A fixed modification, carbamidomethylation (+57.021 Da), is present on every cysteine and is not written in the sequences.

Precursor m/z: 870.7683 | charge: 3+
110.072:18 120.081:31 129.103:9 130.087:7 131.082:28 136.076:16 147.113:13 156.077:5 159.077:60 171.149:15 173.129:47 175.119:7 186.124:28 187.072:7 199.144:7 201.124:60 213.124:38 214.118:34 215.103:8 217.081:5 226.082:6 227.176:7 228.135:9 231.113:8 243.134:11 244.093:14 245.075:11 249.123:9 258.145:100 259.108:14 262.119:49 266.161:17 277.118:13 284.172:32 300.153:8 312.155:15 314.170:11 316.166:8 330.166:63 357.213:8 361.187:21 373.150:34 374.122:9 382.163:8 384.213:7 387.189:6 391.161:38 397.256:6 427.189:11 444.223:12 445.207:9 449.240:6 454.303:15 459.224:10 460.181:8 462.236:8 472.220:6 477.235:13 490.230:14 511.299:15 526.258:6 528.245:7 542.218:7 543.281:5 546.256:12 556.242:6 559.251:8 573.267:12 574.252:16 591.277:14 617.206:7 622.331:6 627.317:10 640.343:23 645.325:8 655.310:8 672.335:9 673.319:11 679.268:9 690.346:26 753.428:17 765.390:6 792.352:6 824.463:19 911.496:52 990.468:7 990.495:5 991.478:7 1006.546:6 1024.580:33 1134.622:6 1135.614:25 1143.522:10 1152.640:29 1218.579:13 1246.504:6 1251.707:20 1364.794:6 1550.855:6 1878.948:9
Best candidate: SAVVDEENESGELVQLSAIENIHK (secure)
Modified residues: none | Bonds covered: 16 of 23 | Measured neutral mass: 2609.283 Da
Assigned peaks:
m/z 147.11: y1
m/z 284.17: y2
m/z 397.26: y3
m/z 511.30: y4
m/z 640.34: y5
m/z 753.43: y6
m/z 824.46: y7
m/z 911.50: y8
m/z 1024.58: y9
m/z 1152.64: y10
m/z 1251.71: y11
m/z 1364.79: y12
m/z 1550.86: y14
m/z 159.08: b2
m/z 258.15: b3
m/z 357.21: b4
m/z 1246.50: b12
m/z 129.10: y1-H2O
m/z 130.09: y1-NH3
m/z 266.16: y2-H2O
m/z 622.33: y5-H2O
m/z 1134.62: y10-H2O
m/z 1135.61: y10-NH3
m/z 131.08: a2
m/z 300.15: int(GEL)
m/z 314.17: int(VVD)
m/z 374.12: int(DEE)
m/z 387.19: int(SGEL)
m/z 454.30: int(LVQL)
m/z 110.07: immonium H

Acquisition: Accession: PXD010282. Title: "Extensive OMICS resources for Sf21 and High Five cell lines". The study covers Spodoptera frugiperda and Trichoplusia ni. Sample details: strain: Sf21; material: cells; extract: tryptic peptides, high pH reversed-phase prefractionated; method: MaxQuant Andromeda peak list, HCD FTMS. Proteolysis was carried out with trypsin. Multiply charged fragments may be listed at their singly charged m/z, since the data were charge-deconvoluted.